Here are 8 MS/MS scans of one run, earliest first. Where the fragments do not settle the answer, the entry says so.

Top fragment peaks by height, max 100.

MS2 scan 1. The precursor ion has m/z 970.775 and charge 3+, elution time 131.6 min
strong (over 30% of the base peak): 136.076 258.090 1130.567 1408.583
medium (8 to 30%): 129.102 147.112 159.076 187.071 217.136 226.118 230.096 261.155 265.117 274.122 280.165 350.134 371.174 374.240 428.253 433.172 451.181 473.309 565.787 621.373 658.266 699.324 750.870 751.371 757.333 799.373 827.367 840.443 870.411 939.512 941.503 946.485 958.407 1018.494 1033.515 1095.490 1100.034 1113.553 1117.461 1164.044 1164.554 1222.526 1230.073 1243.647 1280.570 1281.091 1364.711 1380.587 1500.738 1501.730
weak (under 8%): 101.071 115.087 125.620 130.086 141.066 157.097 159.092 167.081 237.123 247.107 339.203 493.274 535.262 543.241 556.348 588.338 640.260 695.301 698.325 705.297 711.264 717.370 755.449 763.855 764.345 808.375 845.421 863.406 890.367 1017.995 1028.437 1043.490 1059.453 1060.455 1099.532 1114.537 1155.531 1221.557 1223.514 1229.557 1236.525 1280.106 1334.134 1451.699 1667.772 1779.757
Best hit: GEYTMEYSRYQPC(cam)LPSTQEDVINK via the M+2 peak
Chance of being right: 98%
Modifications: carbamidomethylation on C13
Bond coverage: 18 of 23
Source protein: Elongation factor G, mitochondrial (GFM1, Q96RP9)
Position in protein: 711-734
Species: Homo sapiens
Observed mass: 2909.303 Da (M+2 peak)
Peak assignments:
y1	147.112
y2	261.155
y3	374.240
y4	473.309
y5	588.338
y6	717.370
y8	946.485
y9	1033.515
y10	1130.567
y10^2	565.787
y11	1243.647
y13	1500.738
y13^2	750.870
y17^2	1017.995
y18^2	1099.532
y19^2	1164.044
y20^2	1229.557
y21^2	1280.106
b2	187.071
b3	350.134
b4	451.181
b6	711.264
b9	1117.461
b11	1408.583
y1-H2O	129.102
y1-NH3	130.086
y10-NH3	1113.553
y19-NH3^2	1155.531
b4-H2O	433.172
a2	159.076
a11	1380.587
int QP	226.118
int PC(cam)-CO	230.096
int YT-CO	237.123
int YT-H2O	247.107
int PC(cam)	258.090
int YT	265.117
int C(cam)L	274.122
int PC(cam)L	371.174
int SRYQ	535.262
int PSTQE	543.241
int PSTQED	658.266
immonium Q	101.071
immonium Y	136.076
y13^2 M+1	751.371
y17^2 M+1	1018.494
y18^2 M+1	1100.034
y19^2 M+1	1164.554
y13 M+1	1501.730

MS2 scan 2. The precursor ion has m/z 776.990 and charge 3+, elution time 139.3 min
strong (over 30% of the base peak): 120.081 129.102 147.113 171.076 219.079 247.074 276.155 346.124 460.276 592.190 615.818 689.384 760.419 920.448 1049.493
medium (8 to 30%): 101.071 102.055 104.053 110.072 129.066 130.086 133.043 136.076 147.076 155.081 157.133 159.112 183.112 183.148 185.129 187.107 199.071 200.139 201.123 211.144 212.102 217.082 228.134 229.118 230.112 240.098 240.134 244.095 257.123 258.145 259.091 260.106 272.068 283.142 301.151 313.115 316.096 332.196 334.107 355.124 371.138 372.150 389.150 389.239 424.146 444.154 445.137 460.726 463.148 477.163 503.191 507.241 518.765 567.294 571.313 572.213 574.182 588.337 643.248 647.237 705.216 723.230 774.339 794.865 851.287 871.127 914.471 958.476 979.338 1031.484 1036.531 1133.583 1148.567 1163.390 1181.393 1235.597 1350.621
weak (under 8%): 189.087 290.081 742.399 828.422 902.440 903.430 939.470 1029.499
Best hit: DMSEEMQQDSVEC(cam)ATQALEK
Chance of being right: 99%
Modifications: carbamidomethylation on C13
Bond coverage: 18 of 19
Source protein: Dynein light chain 1, cytoplasmic (DYNLL1, P63167)
Position in protein: 12-31
Species: Homo sapiens
Observed mass: 2327.948 Da
Peak assignments:
y1	147.113
y2	276.155
y3	389.239
y4	460.276
y5	588.337
y6	689.384
y7	760.419
y8	920.448
y8^2	460.726
y9	1049.493
y10	1148.567
y11	1235.597
y12	1350.621
b2	247.074
b3	334.107
b4	463.148
b5	592.190
b6	723.230
b7	851.287
b8	979.338
y1-H2O	129.102
y1-NH3	130.086
y2-H2O	258.145
y5-NH3	571.313
y8-H2O	902.440
y8-NH3	903.430
y9-H2O	1031.484
y14-H2O^2	794.865
b3-H2O	316.096
b4-H2O	445.137
b5-H2O	574.182
b6-H2O	705.216
b10-H2O	1163.390
a2	219.079
int AL-CO	157.133
int SV-CO	159.112
int AL	185.129
int SV	187.107
int SE-CO	189.087
int SE-H2O	199.071
int VE-CO	201.123
int TQ-H2O	212.102
int SE	217.082
int VE	229.118
int TQ	230.112
int QD	244.095
int QQ	257.123
int EE	259.091
int MQ	260.106
int EC(cam)-H2O	272.068
int EC(cam)	290.081
int ATQ	301.151
int SEE	346.124
int EMQ-H2O	371.138
int QQD	372.150
int EMQ	389.150
int MSEE	477.163
int MQQD	503.191
immonium Q	101.071
immonium E	102.055
immonium M	104.053
immonium C(cam)	133.043

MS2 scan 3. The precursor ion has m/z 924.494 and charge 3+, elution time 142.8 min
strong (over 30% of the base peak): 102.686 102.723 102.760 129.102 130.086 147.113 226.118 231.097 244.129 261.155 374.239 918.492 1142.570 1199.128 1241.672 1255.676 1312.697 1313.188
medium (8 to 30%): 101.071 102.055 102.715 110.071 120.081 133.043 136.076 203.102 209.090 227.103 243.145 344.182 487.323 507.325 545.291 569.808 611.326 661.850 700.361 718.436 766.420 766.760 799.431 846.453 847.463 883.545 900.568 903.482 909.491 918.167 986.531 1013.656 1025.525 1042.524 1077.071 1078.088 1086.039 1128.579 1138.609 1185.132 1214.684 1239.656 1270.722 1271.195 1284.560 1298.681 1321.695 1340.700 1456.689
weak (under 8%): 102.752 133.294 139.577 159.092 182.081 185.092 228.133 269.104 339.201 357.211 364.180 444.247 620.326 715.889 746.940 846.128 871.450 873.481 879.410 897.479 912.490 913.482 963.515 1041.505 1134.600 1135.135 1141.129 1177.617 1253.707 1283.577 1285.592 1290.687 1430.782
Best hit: TELEARVPELTTC(cam)QELGRSLLLNK via the M+1 peak
Chance of being right: 99%
Modifications: carbamidomethylation on C13
Bond coverage: 16 of 23
Source protein: Spectrin beta chain, non-erythrocytic 4 (SPTBN4, Q9H254)
Position in protein: 1989-2012
Species: Homo sapiens
Observed mass: 2770.460 Da (M+1 peak)
Peak assignments:
y1	147.113
y2	261.155
y3	374.239
y4	487.323
y8	900.568
y9	1013.656
y9^2	507.325
y12	1430.782
y12^2	715.889
y13^2	766.420
y15^2	873.481
y17^2	986.531
y22^3	847.463
b2	231.097
b3	344.182
b6	700.361
b7	799.431
b9	1025.525
b10	1138.609
b10^2	569.808
b11	1239.656
b11^2	620.326
b12	1340.700
b18^2	1042.524
b19^2	1086.039
b20^2	1142.570
b21^2	1199.128
b22^2	1255.676
b23^2	1312.697
y1-H2O	129.102
y1-NH3	130.086
y2-H2O	243.145
y2-NH3	244.129
y3-NH3	357.211
y8-NH3	883.545
y11-NH3	1253.707
y20-NH3^2	1141.129
b11-H2O^2	611.326
b12-H2O^2	661.850
a2	203.102
precursor-H2O^3	918.167
precursor-NH3^3	918.492
int PE-H2O	209.090
int PE	227.103
int LN	228.133
immonium Q	101.071
immonium E	102.055
immonium C(cam)	133.043
b23^2 M+1	1313.188

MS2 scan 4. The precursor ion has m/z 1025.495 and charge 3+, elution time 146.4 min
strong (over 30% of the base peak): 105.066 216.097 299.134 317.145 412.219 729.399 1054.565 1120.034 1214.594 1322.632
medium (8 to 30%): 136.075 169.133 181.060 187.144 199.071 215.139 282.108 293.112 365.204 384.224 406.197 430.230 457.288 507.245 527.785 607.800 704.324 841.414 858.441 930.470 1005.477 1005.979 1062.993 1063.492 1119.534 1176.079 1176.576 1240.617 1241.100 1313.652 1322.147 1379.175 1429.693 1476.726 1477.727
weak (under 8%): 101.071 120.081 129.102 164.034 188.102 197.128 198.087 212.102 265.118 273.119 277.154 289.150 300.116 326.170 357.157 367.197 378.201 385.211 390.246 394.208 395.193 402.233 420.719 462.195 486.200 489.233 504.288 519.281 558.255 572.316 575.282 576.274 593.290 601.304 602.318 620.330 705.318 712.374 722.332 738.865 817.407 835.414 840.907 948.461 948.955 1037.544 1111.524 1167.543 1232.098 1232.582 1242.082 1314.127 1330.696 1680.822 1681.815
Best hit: SQTIYEIIDN(deam)SQGFYVC(cam)PVEPQNRSK via the M+1 peak
Chance of being right: 45%
Competing matches: SQTIYEIIDNSQGFYVC(cam)PVEPQNRSK via the M+2 peak, probability 35%; SQTIYEIIDNSQ(deam)GFYVC(cam)PVEPQNRSK via the M+1 peak, probability 5%
Source protein: Phosphoserine aminotransferase (PSAT1, Q9Y617)
Position in protein: 275-300
Species: Homo sapiens
Observed mass: 3073.463 Da (M+1 peak)
Peak assignments (best match):
y3	390.246
y4	504.288
y6	729.399
y6^2	365.204
y7	858.441
y9	1054.565
y9^2	527.785
y10	1214.594
y10^2	607.800
y11	1313.652
y12	1476.726
y12^2	738.865
y14	1680.822
y14^2	840.907
y16^2	948.461
y17^2	1005.979
y18^2	1063.492
y19^2	1120.034
y20^2	1176.576
y21^2	1241.100
y22^2	1322.632
y23^2	1379.175
y24^2	1429.693
b2	216.097
b3	317.145
b4	430.230
b5	593.290
b6	722.332
b7	835.414
y1-H2O	129.102
y6-NH3	712.374
y7-NH3	841.414
y7-H2O^2	420.719
y9-NH3	1037.544
y9-NH3^2	519.281
y19-NH3^2	1111.524
y20-H2O^2	1167.543
y21-H2O^2	1232.098
y21-NH3^2	1232.582
y22-NH3^2	1314.127
b2-H2O	198.087
b2-NH3	199.071
b3-H2O	299.134
b3-NH3	300.116
b4-H2O	412.219
b5-H2O	575.282
b5-NH3	576.274
b6-H2O	704.324
b6-NH3	705.318
b7-H2O	817.407
a2	188.102
a3	289.150
a4	402.233
int PV-CO	169.133
int TI-CO	187.144
int PV	197.128
int TI	215.139
int YE-CO	265.118
int SQG	273.119
int IY	277.154
int YE	293.112
int PVE	326.170
int VC(cam)P	357.157
int TIY	378.201
int IYE	406.197
int C(cam)PVE	486.200
int TIYE	507.245
immonium Q	101.071
immonium F	120.081
immonium Y	136.075
y16^2 M+1	948.955
y12 M+1	1477.727
y14 M+1	1681.815

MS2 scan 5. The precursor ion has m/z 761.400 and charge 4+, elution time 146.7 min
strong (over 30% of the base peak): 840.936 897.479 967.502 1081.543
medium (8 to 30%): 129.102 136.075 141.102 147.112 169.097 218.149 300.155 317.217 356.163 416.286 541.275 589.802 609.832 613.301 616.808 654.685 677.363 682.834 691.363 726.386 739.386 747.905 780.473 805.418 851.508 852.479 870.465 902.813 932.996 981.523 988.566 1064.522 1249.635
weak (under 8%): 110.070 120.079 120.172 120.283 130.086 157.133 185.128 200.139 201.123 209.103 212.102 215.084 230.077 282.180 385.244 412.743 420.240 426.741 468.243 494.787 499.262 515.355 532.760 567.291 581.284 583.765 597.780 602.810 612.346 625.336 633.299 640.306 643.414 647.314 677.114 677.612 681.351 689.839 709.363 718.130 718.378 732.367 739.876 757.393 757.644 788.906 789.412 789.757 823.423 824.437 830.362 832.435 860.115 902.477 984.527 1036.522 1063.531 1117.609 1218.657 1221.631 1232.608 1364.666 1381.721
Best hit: C(pyrocam)VILRNIDNPALADIYTEHAHQVVVAK
Chance of being right: 70%
Competing matches: something else, probability 30%
Observed mass: 3041.571 Da
Peak assignments:
y1	147.112
y2	218.149
y3	317.217
y4	416.286
y5	515.355
y6	643.414
y7	780.473
y8	851.508
y9	988.566
y9^2	494.787
y10	1117.609
y11	1218.657
y11^2	609.832
y12	1381.721
y12^2	691.363
y13^2	747.905
y14^2	805.418
y15^2	840.936
y16^2	897.479
y17^2	932.996
y18^2	981.523
y18^3	654.685
b3	356.163
b6	739.386
b7	852.479
b7^2	426.741
b8	967.502
b9	1081.543
b9^2	541.275
b10^2	589.802
b11	1249.635
y1-H2O	129.102
y1-NH3	130.086
y2-H2O	200.139
y2-NH3	201.123
b9-H2O	1063.531
b9-NH3	1064.522
b9-NH3^2	532.760
b10-NH3^2	581.284
b11-NH3	1232.608
b11-NH3^2	616.808
a2	215.084
a11	1221.631
int PA-CO	141.102
int AL-CO	157.133
int PA	169.097
int AL	185.128
int HA	209.103
int NP	212.102
int DN	230.077
int PAL	282.180
int LAD	300.155
int PALAD	468.243
int RNID	499.262
immonium H	110.070
immonium Y	136.075

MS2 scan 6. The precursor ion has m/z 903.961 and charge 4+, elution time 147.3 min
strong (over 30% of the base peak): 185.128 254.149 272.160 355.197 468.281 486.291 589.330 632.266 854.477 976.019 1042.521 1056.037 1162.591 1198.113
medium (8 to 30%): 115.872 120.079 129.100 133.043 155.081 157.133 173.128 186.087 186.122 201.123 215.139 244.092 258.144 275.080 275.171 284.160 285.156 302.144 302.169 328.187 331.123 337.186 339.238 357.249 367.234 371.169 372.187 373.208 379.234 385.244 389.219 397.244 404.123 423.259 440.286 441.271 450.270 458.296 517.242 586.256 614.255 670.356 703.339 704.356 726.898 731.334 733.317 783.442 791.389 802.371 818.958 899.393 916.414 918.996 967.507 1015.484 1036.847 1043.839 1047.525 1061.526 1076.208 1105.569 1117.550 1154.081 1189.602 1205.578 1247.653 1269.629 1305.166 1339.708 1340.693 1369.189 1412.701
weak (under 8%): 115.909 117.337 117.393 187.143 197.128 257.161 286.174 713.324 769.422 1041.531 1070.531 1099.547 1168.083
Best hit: LASLTPGFSGADVANVC(cam)NEAALIAARHLSDSINQK via the M+2 peak
Chance of being right: 99%
Modifications: carbamidomethylation on C17
Bond coverage: 24 of 34
Source protein: Mitochondrial inner membrane m-AAA protease component AFG3L2 (AFG3L2, Q9Y4W6)
Position in protein: 509-543
Species: Homo sapiens
Observed mass: 3611.815 Da (M+2 peak)
Peak assignments:
y2	275.171
y5	589.330
y6	704.356
y7	791.389
y9	1041.531
y12	1339.708
y12^2	670.356
y13^2	726.898
y14^2	783.442
y15^2	818.958
y16^2	854.477
y17^2	918.996
y18^2	976.019
y19^2	1056.037
y20^2	1105.569
y21^2	1162.591
y22^2	1198.113
y23^2	1247.653
y24^2	1305.166
y26^2	1369.189
y27^2	1412.701
y30^3	1042.521
y31^3	1076.208
b2	185.128
b3	272.160
b4	385.244
b5	486.291
b12	1117.550
y1-H2O	129.100
y2-H2O	257.161
y2-NH3	258.144
y3-NH3	372.187
y18-NH3^2	967.507
y19-NH3^2	1047.525
y21-NH3^2	1154.081
y22-NH3^2	1189.602
b3-H2O	254.149
b4-H2O	367.234
b5-H2O	468.281
b8-H2O	769.422
b12-H2O	1099.547
a2	157.133
a4	357.249
a5	458.296
int PG	155.081
int SL-CO	173.128
int AN	186.087
int LT-CO	187.143
int LT-H2O	197.128
int SL	201.123
int LT	215.139
int NE	244.092
int C(cam)N	275.080
int SLT-H2O	284.160
int VAN	285.156
int SLT	302.169
int SGAD	331.123
int ASLT	373.208
int C(cam)NE	404.123
int PGFSGA	517.242
immonium F	120.079
immonium C(cam)	133.043

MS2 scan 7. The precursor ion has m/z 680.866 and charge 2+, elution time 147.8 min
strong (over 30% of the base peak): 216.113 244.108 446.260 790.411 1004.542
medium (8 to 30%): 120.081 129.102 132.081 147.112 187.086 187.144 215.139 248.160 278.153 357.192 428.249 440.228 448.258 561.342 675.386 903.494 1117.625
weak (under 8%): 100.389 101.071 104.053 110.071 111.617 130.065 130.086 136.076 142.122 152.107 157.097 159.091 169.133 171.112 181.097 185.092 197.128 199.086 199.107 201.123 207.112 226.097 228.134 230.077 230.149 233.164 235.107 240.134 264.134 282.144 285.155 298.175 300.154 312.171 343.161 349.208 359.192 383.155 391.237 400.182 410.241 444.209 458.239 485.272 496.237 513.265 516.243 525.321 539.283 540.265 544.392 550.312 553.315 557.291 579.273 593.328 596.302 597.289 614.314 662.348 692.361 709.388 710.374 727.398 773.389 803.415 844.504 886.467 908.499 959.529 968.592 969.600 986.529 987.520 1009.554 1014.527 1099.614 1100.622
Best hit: GWLTIN(deam)NIGIMK
Chance of being right: 90%
Competing matches: GWLTINN(deam)IGIMK, probability 5%
Modifications: deamidation on N6
Bond coverage: 10 of 11
Source protein: Dynamin-1 (DNM1, Q05193)
Position in protein: 524-535
Species: Homo sapiens
Observed mass: 1359.717 Da
Peak assignments (best match):
y1	147.112
y2	278.153
y3	391.237
y4	448.258
y5	561.342
y6	675.386
y7	790.411
y8	903.494
y9	1004.542
y10	1117.625
b2	244.108
b3	357.192
b4	458.239
y1-H2O	129.102
y1-NH3	130.086
y7-NH3	773.389
y8-NH3	886.467
y9-H2O	986.529
y9-NH3	987.520
y10-H2O	1099.614
y10-H2O^2	550.312
b2-H2O	226.097
b4-H2O	440.228
b5-H2O	553.315
a2	216.113
int IG	171.112
int LT-CO	187.144
int LT-H2O	197.128
int LT	215.139
int NI	228.134
int N(deam)N	230.077
int NIG	285.155
int IN(deam)N	343.161
int N(deam)NIG	400.182
int TIN(deam)N	444.209
immonium M	104.053
immonium W	159.091
y10-H2O M+1	1100.622

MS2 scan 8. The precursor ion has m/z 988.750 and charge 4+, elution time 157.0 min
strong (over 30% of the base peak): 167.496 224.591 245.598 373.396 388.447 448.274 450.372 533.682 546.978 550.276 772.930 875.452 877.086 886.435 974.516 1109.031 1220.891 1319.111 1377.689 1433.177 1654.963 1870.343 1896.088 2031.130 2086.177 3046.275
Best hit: RGTGGVDTAAVGGVFDVSN(deam)ADRLGFSEVELVQMVVDGVK
Chance of being right: 45%
Competing matches: RGTGGVDTAAVGGVFDVSNADR(cit)LGFSEVELVQMVVDGVK, probability 5%; something else, probability 50%
Observed mass: 3950.971 Da
Peak assignments (best match):
y8	875.452
y9	974.516
y25^2	1377.689
b10	886.435
b13^2	550.276
b23^2	1109.031
b27^2	1319.111
b29^2	1433.177

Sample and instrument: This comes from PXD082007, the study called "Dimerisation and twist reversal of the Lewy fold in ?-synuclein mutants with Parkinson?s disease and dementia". Derived from Homo sapiens. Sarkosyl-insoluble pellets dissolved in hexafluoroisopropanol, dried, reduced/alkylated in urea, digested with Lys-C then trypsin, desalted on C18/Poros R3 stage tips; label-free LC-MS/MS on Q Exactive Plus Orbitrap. Sample conditions: material: brain; extract: sarkosyl-insoluble fraction; method: label-free LC-MS/MS, Q Exactive Plus. The protein sample was treated with trypsin for digestion. Fragmentation technique: HCD.